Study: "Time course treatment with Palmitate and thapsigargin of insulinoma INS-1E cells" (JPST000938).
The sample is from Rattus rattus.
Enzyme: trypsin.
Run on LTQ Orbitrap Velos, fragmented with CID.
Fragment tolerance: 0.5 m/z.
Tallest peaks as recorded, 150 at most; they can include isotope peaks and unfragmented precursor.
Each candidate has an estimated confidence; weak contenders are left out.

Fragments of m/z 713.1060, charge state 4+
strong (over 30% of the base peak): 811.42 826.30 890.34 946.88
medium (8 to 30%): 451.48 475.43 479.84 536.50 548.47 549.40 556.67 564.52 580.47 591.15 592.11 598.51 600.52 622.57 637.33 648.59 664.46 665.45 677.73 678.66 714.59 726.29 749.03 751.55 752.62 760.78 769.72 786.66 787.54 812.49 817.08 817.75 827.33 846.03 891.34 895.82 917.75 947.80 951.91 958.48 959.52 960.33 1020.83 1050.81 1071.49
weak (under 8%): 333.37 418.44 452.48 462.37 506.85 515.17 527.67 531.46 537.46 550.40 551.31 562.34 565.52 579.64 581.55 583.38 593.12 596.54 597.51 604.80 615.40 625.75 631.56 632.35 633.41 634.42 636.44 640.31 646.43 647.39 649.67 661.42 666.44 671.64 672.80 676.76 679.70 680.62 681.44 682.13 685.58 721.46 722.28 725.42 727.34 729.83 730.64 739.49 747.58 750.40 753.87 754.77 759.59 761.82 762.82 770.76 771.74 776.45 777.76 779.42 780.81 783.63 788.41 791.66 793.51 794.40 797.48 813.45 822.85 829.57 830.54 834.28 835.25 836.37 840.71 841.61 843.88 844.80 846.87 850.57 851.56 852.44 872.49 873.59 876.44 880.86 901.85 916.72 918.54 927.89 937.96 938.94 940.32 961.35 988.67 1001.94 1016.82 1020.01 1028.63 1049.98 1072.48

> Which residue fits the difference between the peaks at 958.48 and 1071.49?
gap=113.01; residue=leucine or isoleucine (L/I); residue mass=113.08

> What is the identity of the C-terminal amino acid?
That is arginine (R).

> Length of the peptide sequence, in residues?
A total of 22 residues.

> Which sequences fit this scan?
(itraq8)-GIFEPFGRIESIQLM(ox)M(ox)DSETGR, probability 0.99

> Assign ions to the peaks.
462.37 [y4], 549.40 [y5], 664.46 [y6], 811.42 [y7], 958.48 [y8], 479.84 [y8++], 1071.49 [y9], 536.50 [y9++], 475.43 [b2], 622.57 [b3], 751.55 [b4], 726.29 [b10++], 769.72 [b11++], 826.30 [b12++], 890.34 [b13++], 946.88 [b14++], 817.08 [b12-H2O++], 550.40 [y5 13C], 665.45 [y6 13C], 752.62 [b4 13C], 812.49 [y7 13C], 1072.48 [y9 13C]

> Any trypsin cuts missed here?
1 (after R8).

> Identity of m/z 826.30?
The annotation at m/z 826.30 is b12++, which stands for the first 12 residues (GIFEPFGRIESI), charge 2+.